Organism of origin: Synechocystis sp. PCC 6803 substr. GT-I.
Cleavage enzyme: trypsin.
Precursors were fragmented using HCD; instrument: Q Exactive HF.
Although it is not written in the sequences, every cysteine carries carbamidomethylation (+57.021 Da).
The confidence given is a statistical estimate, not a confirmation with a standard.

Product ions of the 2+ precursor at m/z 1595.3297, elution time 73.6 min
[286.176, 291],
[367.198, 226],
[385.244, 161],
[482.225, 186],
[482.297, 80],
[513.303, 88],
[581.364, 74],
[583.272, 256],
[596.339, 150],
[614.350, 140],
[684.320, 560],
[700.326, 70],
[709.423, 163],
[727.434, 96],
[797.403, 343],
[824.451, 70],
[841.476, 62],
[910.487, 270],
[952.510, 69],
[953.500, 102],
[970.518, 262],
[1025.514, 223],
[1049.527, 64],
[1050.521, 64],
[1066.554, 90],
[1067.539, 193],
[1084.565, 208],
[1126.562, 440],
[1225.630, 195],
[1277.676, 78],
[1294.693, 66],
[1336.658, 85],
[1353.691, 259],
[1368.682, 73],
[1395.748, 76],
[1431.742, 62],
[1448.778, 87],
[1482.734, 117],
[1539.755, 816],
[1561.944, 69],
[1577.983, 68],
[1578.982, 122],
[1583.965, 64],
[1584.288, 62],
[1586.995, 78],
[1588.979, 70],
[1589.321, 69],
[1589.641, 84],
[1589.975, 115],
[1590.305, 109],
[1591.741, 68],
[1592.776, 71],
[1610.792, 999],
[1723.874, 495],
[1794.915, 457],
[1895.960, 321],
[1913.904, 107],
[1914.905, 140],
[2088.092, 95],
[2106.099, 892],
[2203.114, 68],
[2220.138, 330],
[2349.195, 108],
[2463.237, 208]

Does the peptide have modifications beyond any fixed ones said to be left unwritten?
The answer is no.

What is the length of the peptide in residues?
A total of 30 residues.

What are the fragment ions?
[(367.198, "y3"), (482.225, "y4"), (583.272, "y5"), (684.320, "y6"), (797.403, "y7"), (910.487, "y8"), (1025.514, "y9"), (1126.562, "y10"), (1225.630, "y11"), (1353.691, "y12"), (1482.734, "y13"), (1539.755, "y14"), (1610.792, "y15"), (1723.874, "y16"), (1794.915, "y17"), (1895.960, "y18"), (2106.099, "y20"), (2220.138, "y21"), (2349.195, "y22"), (2463.237, "y23"), (286.176, "b3"), (385.244, "b4"), (513.303, "b5"), (614.350, "b6"), (727.434, "b7"), (841.476, "b8"), (970.518, "b9"), (1084.565, "b10"), (1294.693, "b12"), (1395.748, "b13"), (1336.658, "y12-NH3"), (1592.776, "y15-H2O"), (2088.092, "y20-H2O"), (2203.114, "y21-NH3"), (596.339, "b6-H2O"), (709.423, "b7-H2O"), (824.451, "b8-NH3"), (952.510, "b9-H2O"), (953.500, "b9-NH3"), (1066.554, "b10-H2O"), (1067.539, "b10-NH3"), (1277.676, "b12-NH3"), (1448.778, "b14-H2O")]

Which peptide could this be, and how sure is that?
TALVQTLNENPLTAIAGEQVTDLLTTDGYK
Conf.: very strong

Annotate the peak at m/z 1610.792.
The ion y15 gives the peak at m/z 1610.792; it corresponds to the last 15 residues (AGEQVTDLLTTDGYK), charge 1+.

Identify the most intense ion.
The m/z 1610.792 peak is y15, meaning the last 15 residues (AGEQVTDLLTTDGYK), charge 1+.

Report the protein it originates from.
Slr1334 protein (slr1334, P74027), residues 405 to 434.